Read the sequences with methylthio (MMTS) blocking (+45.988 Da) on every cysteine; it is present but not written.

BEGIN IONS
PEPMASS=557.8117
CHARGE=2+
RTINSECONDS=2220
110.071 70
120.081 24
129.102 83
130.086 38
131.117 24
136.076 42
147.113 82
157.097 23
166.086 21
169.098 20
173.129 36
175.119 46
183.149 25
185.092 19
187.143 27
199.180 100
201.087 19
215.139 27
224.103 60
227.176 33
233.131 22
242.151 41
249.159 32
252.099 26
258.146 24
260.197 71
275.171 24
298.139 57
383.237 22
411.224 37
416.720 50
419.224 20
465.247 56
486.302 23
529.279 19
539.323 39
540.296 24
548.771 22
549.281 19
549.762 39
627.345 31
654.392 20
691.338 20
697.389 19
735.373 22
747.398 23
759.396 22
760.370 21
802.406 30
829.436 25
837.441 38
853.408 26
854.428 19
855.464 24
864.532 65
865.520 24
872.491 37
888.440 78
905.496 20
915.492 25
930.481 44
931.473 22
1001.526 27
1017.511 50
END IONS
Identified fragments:
m/z 147.113: y1 +K
m/z 275.171: y2 +Q
m/z 759.396: y6
m/z 888.440: y7 +E
m/z 1001.526: y8 +L
m/z 227.176: b2 +LL
m/z 129.102: y1-H2O
m/z 130.086: y1-NH3
m/z 258.146: y2-NH3
m/z 627.345: y5-H2O
m/z 199.180: a2
Matches:
- LLENEQLQK (99%)
Mods: none; Elemental formula: C48H83N13O17; Theoretical neutral mass: 1113.6030 Da; Explained intensity: 24%; Bonds covered: 5 of 8; Residues whose order the peaks leave open: N4-L7

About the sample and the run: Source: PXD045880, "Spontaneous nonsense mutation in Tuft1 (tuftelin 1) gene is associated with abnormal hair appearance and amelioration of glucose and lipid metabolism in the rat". Material from Rattus norvegicus was analysed. Sample details: strain: BXH6 recombinant inbred; material: liver; genotype: Tuft1 nonsense mutant. Digestion of the proteins employed trypsin. Instrument used: Orbitrap Exploris 480. Fragmentation used: HCD.